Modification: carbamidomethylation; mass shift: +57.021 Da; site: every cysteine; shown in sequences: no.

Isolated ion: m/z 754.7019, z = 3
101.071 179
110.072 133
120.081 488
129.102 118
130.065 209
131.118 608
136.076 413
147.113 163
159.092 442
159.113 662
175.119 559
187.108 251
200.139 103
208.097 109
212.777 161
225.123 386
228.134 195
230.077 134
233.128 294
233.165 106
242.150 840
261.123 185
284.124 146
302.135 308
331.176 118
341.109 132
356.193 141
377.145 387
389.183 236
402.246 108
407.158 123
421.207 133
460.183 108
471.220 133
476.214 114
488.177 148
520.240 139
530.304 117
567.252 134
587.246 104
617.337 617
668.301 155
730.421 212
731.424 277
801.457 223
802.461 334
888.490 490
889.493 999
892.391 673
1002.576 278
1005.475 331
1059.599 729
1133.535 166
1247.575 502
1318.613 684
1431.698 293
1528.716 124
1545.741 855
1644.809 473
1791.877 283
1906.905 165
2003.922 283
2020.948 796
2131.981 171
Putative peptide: IQNDFVNLANQLHSTYNDR, probability 0.99
Mods: none
Calculated mass: 2261.0825 Da
Explained intensity: 52%
Bond coverage: 14 of 18
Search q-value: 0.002
Stretches of unproven order: I1-Q2, H13-S14, Y16-D18
Annotated peaks: 1545.74 y13 | 242.15 b2 | 2020.95 y17 | 1318.61 y11 | 892.39 y7 | 175.12 y1 | 1247.58 y10 | 120.08 immonium F | 1644.81 y14 | 136.08 immonium Y | 377.15 NDF internal | 225.12 b2-NH3 | 1005.48 y8 | 1431.70 y12 | 1791.88 y15 | 2003.92 y17-NH3 | 228.13 NL internal | 101.07 immonium Q | 2131.98 y18-NH3 | 1133.54 y9 | 1906.91 y16 | 668.30 y5 | 356.19 b3 | 567.25 y4 | 230.08 ND internal | 471.22 b4 | 110.07 immonium H | 1528.72 y13-NH3 | 476.21 NDFV internal | 200.14 NL-CO internal

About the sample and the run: Species: Nicotiana benthamiana. Sample details: material: leaf; extract: streptavidin-enriched biotinylated proteins; treatment: biotin labelling; method: Q Exactive HF, top7; pooled peak list. The digesting enzyme was trypsin. These are deconvoluted peaks, so an ion of higher charge, the precursor included, can appear at its 1+ m/z.